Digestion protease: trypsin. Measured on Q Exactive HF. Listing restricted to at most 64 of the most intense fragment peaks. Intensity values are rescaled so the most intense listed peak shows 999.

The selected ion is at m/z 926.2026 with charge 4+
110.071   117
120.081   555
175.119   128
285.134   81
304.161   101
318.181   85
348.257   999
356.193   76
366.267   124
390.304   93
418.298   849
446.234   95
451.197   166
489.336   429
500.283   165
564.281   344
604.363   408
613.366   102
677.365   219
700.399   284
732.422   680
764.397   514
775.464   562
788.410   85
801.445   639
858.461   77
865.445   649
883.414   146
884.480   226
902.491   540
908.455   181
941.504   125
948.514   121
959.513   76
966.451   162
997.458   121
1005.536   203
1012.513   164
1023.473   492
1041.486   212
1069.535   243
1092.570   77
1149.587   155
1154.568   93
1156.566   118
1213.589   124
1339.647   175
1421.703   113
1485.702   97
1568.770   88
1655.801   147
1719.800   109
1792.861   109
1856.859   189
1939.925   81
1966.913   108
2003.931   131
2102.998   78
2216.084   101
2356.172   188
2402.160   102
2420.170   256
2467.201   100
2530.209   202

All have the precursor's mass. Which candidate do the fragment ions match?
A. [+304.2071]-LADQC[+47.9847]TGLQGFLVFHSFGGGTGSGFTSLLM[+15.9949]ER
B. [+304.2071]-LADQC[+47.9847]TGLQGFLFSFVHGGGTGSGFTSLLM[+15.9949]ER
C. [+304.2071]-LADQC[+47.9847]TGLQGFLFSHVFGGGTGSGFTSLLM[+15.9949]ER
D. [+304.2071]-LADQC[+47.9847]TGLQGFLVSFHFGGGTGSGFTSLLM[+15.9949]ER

[+304.2071]-LADQC[+47.9847]TGLQGFLVFHSFGGGTGSGFTSLLM[+15.9949]ER, listed as A. For the b and y ions, the match counts are 26 for A, 23 for B, 23 for C and 24 for D.

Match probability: 0.90
Annotation:
110.071	imm. H
120.081	imm. F
175.119	y1
285.134	int(FH)
304.161	y2
318.181	int(GFL)
356.193	int(GLQG)
390.304	a1
418.298	b1
451.197	y3
489.336	b2
500.283	y4-CH4SO
564.281	y4
604.363	b3
613.366	y5-CH4SO
677.365	y5
700.399	y6-CH4SO
732.422	b4
764.397	y6
801.445	y7-CH4SO
865.445	y7
883.414	b5
948.514	y8-CH4SO
966.451	b6-H2O
1005.536	y9-CH4SO
1012.513	y8
1023.473	b7-H2O
1041.486	b7
1069.535	y9
1092.570	y10-CH4SO
1149.587	y11-CH4SO
1154.568	b8
1156.566	y10
1213.589	y11
1339.647	b10
1421.703	y15-CH4SO
1485.702	y15
1568.770	y16-CH4SO
1655.801	y17-CH4SO
1719.800	y17
1792.861	y18-CH4SO
1856.859	y18
1939.925	y19-CH4SO
2003.931	y19
2102.998	y20
2216.084	y21
2356.172	y23-CH4SO
2402.160	y23-H2O
2420.170	y23
2530.209	y24-H2O